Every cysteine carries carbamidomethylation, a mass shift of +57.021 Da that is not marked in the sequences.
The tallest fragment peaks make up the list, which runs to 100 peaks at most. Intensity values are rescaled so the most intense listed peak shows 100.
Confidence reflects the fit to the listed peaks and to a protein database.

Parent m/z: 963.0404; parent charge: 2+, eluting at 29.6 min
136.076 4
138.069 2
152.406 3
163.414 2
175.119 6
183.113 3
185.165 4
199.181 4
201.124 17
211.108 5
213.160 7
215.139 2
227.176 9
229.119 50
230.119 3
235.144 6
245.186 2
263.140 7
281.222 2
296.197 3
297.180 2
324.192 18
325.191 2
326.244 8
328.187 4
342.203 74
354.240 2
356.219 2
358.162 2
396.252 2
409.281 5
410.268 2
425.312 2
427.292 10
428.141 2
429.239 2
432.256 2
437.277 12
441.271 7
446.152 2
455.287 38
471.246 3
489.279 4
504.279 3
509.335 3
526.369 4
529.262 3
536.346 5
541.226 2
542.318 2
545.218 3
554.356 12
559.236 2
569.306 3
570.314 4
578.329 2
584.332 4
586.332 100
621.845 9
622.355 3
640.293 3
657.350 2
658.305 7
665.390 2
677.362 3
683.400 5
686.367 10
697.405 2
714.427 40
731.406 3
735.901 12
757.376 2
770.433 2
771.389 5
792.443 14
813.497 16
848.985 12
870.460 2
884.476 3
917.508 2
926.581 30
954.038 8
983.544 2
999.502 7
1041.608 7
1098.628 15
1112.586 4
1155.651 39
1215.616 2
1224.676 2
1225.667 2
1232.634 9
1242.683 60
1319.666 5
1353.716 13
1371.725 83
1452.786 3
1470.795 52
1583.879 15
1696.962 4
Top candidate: LVQ(deam)LLDLAQEKVDVANR
Probability correct: 60%
Observed mass: 1924.066 Da
What each peak is:
- y1+, 175.12
- a2+, 185.17
- b2+, 213.16
- b3-H2O+, 324.19
- b3+, 342.20
- int. Q(deam)LL, 356.22
- a4+, 427.29
- b4-H2O+, 437.28
- b4+, 455.29
- int. Q(deam)LLD, 471.25
- y11++, 621.85
- b6-H2O+, 665.39
- b6+, 683.40
- y13++, 735.90
- y14++, 792.44
- precursor-H2O++, 954.04
- y11-H2O+, 1224.68
- y11-NH3+, 1225.67
- y11+, 1242.68
- y13-H2O+, 1452.79
- y13+, 1470.80
- y14+, 1583.88

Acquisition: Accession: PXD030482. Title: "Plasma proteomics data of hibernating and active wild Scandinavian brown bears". Organism(s): Ursus arctos arctos. The sample: material: blood plasma (EDTA); extract: 50K MWCO filter permeate. Digestion protease: trypsin. Instrument: Q Exactive HF, HCD.